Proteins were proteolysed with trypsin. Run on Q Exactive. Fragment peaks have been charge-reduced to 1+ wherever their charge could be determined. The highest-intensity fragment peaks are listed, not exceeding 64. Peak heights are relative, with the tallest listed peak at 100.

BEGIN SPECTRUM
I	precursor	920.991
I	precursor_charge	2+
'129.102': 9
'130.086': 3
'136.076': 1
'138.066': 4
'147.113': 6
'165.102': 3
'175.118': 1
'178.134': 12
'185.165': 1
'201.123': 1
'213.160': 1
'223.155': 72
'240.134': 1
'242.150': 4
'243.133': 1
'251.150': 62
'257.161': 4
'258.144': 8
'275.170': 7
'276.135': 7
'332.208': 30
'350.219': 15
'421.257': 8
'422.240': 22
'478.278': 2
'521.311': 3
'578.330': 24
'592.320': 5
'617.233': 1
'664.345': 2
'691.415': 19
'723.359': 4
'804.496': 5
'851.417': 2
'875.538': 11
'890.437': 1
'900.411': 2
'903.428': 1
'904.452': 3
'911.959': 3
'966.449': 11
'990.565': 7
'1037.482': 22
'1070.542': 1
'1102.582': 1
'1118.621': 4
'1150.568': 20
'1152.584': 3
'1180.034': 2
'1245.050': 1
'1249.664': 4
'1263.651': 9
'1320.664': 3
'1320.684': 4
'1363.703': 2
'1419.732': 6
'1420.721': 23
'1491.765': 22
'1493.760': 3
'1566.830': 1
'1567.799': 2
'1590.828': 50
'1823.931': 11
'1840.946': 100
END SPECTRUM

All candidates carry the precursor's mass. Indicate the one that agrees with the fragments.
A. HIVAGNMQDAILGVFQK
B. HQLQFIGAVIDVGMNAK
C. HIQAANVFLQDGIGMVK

A - HIVAGNMQDAILGVFQK. b and y ions matched: 29 for A, 1 for B and 4 for C.

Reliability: 0.99
Annotation: 147.113 [y1+] | 275.170 [y2+] | 422.240 [y3+] | 521.311 [y4+] | 578.330 [y5+] | 691.415 [y6+] | 804.496 [y7+] | 875.538 [y8+] | 990.565 [y9+] | 1118.621 [y10+] | 1249.664 [y11+] | 1363.703 [y12+] | 1420.721 [y13+] | 1491.765 [y14+] | 1590.828 [y15+] | 251.150 [b2+] | 350.219 [b3+] | 421.257 [b4+] | 478.278 [b5+] | 592.320 [b6+] | 723.359 [b7+] | 851.417 [b8+] | 966.449 [b9+] | 1037.482 [b10+] | 1150.568 [b11+] | 1263.651 [b12+] | 1320.664 [b13+] | 1419.732 [b14+] | 1566.830 [b15+] | 129.102 [y1-H2O+] | 130.086 [y1-NH3+] | 257.161 [y2-H2O+] | 258.144 [y2-NH3+] | 332.208 [b3-H2O+] | 223.155 [a2+] | 185.165 [int(IV-CO)] | 213.160 [int(IV)] | 276.135 [int(FQ)]